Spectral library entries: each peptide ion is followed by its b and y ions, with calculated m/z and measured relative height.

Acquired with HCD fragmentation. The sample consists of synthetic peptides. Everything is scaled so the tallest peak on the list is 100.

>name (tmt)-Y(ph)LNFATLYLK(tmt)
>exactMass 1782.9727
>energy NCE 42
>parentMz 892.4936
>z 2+
376.276(92) y1
473.200(100) b1
489.360(52) y2
586.284(27) b2
652.423(39) y3
700.327(75) b3
765.507(18) y4
847.395(36) b4
866.555(16) y5
918.432(32) b5
937.592(11) y6
1019.480(7) b6
1084.660(5) y7
1132.564(4) b7
1198.703(3) y8
1295.627(7) b8
1311.787(2) y9
END

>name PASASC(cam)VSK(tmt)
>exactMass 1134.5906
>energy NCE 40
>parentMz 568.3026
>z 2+
169.097(38) b2
256.129(50) b3
327.166(15) b4
376.276(45) y1
414.198(7) b5
463.308(100) y2
562.376(40) y3
673.297(4) b7
722.407(34) y4
809.439(41) y5
880.476(14) y6
967.508(19) y7
1038.545(9) y8
END

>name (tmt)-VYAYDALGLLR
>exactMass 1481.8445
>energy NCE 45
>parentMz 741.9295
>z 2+
175.119(100) y1
288.203(12) y2
329.239(68) b1
401.287(4) y3
458.309(8) y4
492.302(29) b2
563.339(26) b3
571.393(4) y5
642.430(51) y6
726.402(7) b4
757.457(4) y7
841.429(40) b5
912.466(16) b6
920.520(2) y8
991.557(4) y9
1025.551(4) b7
1082.572(5) b8
1154.620(5) y10
END

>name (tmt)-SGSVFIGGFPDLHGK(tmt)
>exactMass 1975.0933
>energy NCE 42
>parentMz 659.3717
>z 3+
285.682(48) y3^2
317.202(5) b1
342.224(7) y4^2
374.224(3) b2
376.276(26) y1
399.737(4) y5^2
433.297(100) y2
448.264(10) y6^2
461.256(24) b3
521.798(2) y7^2
560.324(54) b4
570.356(36) y3
683.440(11) y4
707.393(62) b5
798.467(5) y5
820.477(11) b6
830.456(2) y14^2
877.498(14) b7
895.520(11) y6
934.520(24) b8
1081.588(5) b9
1156.631(1) y9
1293.668(3) b11
END

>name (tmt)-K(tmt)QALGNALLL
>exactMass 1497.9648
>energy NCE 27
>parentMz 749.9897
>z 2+
245.186(4) y2
478.818(2) b5^2
535.840(9) b6^2
571.358(44) b7^2
587.428(2) b1
627.900(100) b8^2
684.442(82) b9^2
899.608(1) b4
1141.709(1) b7
1254.793(1) b8
END

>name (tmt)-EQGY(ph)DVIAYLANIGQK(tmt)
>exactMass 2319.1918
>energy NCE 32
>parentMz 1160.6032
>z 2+
359.213(38) b1
376.276(53) y1
487.271(34) b2
504.334(20) y2
544.293(8) b3
561.356(100) y3
674.440(33) y4
787.323(11) b4
788.483(40) y5
859.520(56) y6
902.349(73) b5
972.604(42) y7
1001.418(43) b6
1114.502(56) b7
1135.667(38) y8
1185.539(41) b8
1206.704(49) y9
1319.788(20) y10
1348.602(26) b9
1418.857(24) y11
1461.686(20) b10
1532.724(12) b11
1646.766(12) b12
1759.851(10) b13
1816.872(2) b14
1833.935(6) y14
END